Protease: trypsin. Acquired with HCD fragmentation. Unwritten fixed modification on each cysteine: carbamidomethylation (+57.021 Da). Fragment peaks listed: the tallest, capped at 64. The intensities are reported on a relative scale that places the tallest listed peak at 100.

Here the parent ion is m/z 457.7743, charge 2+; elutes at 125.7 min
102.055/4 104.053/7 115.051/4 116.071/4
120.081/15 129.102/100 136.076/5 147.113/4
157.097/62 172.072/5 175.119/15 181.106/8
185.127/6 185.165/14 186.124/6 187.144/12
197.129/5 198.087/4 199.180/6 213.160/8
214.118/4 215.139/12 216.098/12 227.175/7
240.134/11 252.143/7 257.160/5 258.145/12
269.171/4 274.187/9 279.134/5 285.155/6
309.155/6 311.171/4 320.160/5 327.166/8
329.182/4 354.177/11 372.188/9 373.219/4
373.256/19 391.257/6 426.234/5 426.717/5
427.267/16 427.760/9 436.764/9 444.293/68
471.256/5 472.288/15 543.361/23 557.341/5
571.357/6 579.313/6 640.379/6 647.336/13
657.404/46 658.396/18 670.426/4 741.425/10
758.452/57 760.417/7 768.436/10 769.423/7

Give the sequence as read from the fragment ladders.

The precursor ion (m/z 457.7743, charge 2+) has a neutral mass of 913.534 Da.

Series: y; read from: C-terminus; start: water plus a proton (19.018):
y1 175.119: +156.101 = R
y2 274.187: +99.068 = V
y3 373.256: +99.069 = V
y4 444.293: +71.037 = A
y5 543.361: +99.068 = V
y6 657.404: +114.043 = N
y7 758.452: +101.048 = T
End of the y ladder to MH+: 156.09 = maybe R, or G + V; order not shown

b ladder, starting at 1.007 for a proton, read from the N-terminus:
b(n) 157.097: +156.090 = maybe R, or G + V; order not shown
b(n) 258.145: +101.048 = T
b(n) 372.188: +114.043 = N
b(n) 471.256: +99.068 = V

These steps get as far as (156.090 Da)TNVAVVR, leaving the gaps open.

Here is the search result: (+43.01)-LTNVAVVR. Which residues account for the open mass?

156.090: (+43.01)-L, 156.090 by calculation
The peptide's calculated mass is 913.535 Da.

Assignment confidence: 99%
Matched peaks:
  175.119 y1
  274.187 y2
  373.256 y3
  444.293 y4
  543.361 y5
  657.404 y6
  758.452 y7
  157.097 b1
  258.145 b2
  372.188 b3
  471.256 b4
  257.160 y2-NH3
  427.267 y4-NH3
  640.379 y6-NH3
  741.425 y7-NH3
  240.134 b2-H2O
  354.177 b3-H2O
  129.102 a1
  186.124 internal-NV-CO
  198.087 internal-TN-H2O
  214.118 internal-NV
  216.098 internal-TN
  285.155 internal-NVA